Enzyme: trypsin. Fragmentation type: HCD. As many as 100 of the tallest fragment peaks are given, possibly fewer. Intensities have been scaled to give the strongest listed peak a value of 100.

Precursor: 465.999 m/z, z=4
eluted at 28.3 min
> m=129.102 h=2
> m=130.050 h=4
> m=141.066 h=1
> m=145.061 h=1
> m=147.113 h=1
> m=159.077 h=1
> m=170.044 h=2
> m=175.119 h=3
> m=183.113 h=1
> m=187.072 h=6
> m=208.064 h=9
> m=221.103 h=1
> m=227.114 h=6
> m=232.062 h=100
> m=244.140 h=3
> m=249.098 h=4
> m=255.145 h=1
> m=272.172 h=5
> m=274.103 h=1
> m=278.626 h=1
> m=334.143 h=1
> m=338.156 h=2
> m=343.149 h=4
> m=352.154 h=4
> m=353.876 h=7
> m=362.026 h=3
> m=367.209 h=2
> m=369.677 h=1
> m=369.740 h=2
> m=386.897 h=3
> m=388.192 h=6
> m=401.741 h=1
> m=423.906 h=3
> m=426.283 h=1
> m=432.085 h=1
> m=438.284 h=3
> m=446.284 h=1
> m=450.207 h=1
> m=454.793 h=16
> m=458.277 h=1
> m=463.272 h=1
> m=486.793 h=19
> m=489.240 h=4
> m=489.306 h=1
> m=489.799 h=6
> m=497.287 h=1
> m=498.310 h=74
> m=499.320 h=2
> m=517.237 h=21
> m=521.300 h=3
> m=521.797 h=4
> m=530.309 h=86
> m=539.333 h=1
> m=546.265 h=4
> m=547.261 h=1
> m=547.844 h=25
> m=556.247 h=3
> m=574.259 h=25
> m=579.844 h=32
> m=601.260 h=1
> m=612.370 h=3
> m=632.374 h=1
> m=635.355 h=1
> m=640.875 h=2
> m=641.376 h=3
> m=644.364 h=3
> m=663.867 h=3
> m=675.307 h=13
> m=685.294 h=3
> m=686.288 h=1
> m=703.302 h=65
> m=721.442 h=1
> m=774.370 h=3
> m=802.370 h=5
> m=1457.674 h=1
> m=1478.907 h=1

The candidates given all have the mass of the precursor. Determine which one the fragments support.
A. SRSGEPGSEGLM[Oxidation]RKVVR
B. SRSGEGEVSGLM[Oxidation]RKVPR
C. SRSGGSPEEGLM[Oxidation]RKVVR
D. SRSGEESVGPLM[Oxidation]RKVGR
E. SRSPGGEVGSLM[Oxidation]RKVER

Pick B, SRSGEGEVSGLM[Oxidation]RKVPR.

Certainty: 99%
Annotated peaks:
y1 +R 175.12
y2 +P 272.17
y6++ 401.74
y7++ +L 458.28
y8++ +G 486.79
y9++ +S 530.31
y9+++ 353.88
y10++ +V 579.84
y10+++ 386.90
y11++ +E 644.36
b2 +SR 244.14
b4 +SG 388.19
b5 +E 517.24
b6 +G 574.26
b7 +E 703.30
b7++ 352.15
b8 +V 802.37
y2-NH3 255.15
y6-CH4SO++ 369.74
y7-CH4SO++ 426.28
y8-CH4SO++ 454.79
y9-CH4SO++ 498.31
y9-H2O++ 521.30
y9-NH3++ 521.80
y10-CH4SO++ 547.84
y11-CH4SO++ 612.37
y11-H2O++ 635.36
y12-H2O++ 663.87
b2-NH3 227.11
b6-H2O 556.25
b6-H2O++ 278.63
b7-H2O 685.29
b7-H2O++ 343.15
a5 489.24
a6 546.27
a7 675.31
a8 774.37
int SG 145.06
int GE-CO 159.08
int GE 187.07
int SGE 274.10